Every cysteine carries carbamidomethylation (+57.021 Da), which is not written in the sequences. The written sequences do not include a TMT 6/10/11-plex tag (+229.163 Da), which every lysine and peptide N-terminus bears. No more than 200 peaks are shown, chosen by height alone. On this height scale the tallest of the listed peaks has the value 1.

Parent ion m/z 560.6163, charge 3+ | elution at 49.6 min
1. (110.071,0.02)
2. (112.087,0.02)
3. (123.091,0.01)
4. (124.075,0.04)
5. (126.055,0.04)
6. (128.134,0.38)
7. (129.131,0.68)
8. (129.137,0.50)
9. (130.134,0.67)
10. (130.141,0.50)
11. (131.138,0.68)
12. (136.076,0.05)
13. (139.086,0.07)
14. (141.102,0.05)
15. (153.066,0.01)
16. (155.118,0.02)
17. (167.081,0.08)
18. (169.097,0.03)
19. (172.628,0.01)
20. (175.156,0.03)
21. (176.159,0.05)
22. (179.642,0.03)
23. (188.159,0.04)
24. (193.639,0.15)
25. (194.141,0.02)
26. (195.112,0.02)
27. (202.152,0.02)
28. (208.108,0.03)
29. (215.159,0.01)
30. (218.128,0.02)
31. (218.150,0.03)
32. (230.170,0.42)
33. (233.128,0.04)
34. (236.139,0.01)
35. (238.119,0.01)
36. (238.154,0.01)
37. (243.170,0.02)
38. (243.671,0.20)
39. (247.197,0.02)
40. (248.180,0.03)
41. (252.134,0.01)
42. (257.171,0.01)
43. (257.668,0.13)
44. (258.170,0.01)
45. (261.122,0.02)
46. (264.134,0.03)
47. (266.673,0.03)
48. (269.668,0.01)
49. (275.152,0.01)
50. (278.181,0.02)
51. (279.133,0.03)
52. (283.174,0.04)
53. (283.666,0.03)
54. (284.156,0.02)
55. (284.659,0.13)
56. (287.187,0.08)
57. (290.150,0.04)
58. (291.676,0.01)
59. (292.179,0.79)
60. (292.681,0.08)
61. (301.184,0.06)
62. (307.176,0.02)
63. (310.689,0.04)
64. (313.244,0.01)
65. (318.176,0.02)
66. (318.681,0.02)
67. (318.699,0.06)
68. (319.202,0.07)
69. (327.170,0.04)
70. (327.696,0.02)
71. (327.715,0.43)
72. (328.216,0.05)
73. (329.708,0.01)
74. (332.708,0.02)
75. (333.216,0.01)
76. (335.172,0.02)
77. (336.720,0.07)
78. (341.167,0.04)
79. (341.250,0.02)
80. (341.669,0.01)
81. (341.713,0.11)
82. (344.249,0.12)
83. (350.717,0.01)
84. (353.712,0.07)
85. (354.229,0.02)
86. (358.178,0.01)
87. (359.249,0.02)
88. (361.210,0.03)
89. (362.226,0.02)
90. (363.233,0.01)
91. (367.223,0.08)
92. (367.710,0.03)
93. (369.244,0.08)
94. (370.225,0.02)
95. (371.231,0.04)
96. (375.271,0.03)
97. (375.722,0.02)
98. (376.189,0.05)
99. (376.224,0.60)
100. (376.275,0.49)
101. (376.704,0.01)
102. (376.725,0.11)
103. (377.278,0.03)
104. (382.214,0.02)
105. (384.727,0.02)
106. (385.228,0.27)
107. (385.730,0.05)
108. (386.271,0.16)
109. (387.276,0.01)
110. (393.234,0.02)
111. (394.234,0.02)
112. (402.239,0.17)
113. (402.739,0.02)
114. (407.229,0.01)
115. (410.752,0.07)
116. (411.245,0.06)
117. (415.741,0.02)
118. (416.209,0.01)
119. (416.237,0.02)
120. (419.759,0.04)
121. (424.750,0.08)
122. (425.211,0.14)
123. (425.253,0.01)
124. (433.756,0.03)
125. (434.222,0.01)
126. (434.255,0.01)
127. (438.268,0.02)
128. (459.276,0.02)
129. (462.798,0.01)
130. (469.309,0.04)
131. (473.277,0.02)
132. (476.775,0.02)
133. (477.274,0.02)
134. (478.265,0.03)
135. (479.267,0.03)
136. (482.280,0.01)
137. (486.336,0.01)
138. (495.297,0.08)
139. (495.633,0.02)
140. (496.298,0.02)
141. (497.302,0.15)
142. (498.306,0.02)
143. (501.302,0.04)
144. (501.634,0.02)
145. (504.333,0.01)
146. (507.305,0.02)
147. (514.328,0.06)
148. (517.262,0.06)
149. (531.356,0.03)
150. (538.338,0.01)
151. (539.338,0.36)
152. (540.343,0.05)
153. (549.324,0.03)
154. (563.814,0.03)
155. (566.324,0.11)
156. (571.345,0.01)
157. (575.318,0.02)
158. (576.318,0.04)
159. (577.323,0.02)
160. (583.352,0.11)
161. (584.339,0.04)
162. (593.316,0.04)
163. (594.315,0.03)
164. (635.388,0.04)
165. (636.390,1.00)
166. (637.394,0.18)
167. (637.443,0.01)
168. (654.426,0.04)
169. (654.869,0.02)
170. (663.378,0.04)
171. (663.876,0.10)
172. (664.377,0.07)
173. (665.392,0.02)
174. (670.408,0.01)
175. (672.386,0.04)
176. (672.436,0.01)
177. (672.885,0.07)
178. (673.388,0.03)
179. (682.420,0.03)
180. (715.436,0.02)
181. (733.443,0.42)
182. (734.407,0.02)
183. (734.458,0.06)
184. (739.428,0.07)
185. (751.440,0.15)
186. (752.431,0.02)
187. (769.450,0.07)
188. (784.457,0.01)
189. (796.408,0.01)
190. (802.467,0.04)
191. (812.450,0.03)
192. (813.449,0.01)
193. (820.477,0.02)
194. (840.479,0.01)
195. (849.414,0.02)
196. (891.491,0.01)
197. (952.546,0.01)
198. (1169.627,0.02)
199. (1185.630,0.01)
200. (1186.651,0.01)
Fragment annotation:
- 112.087: imm. R-17
- 128.134: tag reporter
- 129.131: tag reporter
- 129.137: tag reporter
- 130.134: tag reporter
- 130.141: tag reporter
- 131.138: tag reporter
- 136.076: imm. Y
- 193.639: b(1)(2+)
- 194.141: b(1)(2+) 13C
- 195.112: int(PP)
- 230.170: whole tag
- 233.128: int(PY-28)
- 257.668: b(2)(2+)
- 258.170: b(2)(2+) 13C
- 261.122: int(PY)
- 292.179: b(3)-98(2+)
- 292.681: b(3)-98(2+) 13C
- 318.699: y(3)(2+)
- 341.167: b(3)(2+)
- 341.669: b(3)(2+) 13C
- 341.713: b(4)-98(2+)
- 358.178: int(PPY)
- 359.249: y(1)-17
- 367.223: y(4)(2+)
- 376.275: y(1)
- 377.278: y(1) 13C
- 386.271: b(1)
- 387.276: b(1) 13C
- 425.211: b(5)-98(2+)
- 486.336: a(2)
- 497.302: b(2)-17
- 498.306: b(2)-17 13C
- 514.328: b(2)
- 539.338: y(2)
- 540.343: y(2) 13C
- 583.352: b(3)-98
- 636.390: y(3)
- 637.394: y(3) 13C
- 682.420: b(4)-98
- 715.436: y(4)-18
- 733.443: y(4)
- 802.467: y(5)-98
- 849.414: b(5)-98
Call: RQS[+79.9663]VS[+79.9663]PPYK
Reliability: 99%
Mods: phosphorylation on S3 and phosphorylation on S5
Intensity explained: 57%
Cleavages seen: 7 of 8
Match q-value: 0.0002
Taxon: Homo sapiens
Order not shown by the fragments: V4-S5

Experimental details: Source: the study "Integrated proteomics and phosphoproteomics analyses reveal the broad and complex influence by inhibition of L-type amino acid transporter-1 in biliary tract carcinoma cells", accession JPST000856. Organism of origin: Homo sapiens. Peptides were produced with trypsin as the protease. Mass spectrometer: Q Exactive.